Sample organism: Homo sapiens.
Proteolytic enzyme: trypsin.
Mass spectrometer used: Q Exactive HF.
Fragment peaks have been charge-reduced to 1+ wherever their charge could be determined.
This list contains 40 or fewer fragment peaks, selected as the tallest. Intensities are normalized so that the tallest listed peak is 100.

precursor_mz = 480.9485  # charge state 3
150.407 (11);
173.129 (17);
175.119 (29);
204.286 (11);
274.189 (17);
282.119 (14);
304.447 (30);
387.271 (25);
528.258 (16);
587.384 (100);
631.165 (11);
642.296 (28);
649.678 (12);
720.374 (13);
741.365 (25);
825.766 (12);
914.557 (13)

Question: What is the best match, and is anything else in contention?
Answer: SGHFVNVLSILVR
P(correct): 99%

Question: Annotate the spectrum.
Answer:
175.119,y1
274.189,y2
387.271,y3
587.384,y5
282.119,b3
528.258,b5
642.296,b6
741.365,b7

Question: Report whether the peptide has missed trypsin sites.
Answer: The peptide contains none.

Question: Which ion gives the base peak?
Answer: m/z 587.384 corresponds to y5, i.e. the last 5 residues (SILVR), charge 1+.

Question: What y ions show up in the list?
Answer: y1, y2, y3 and y5.

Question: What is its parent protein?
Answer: E1A-binding protein p400 (EP400, Q96L91), residues 1351 to 1363.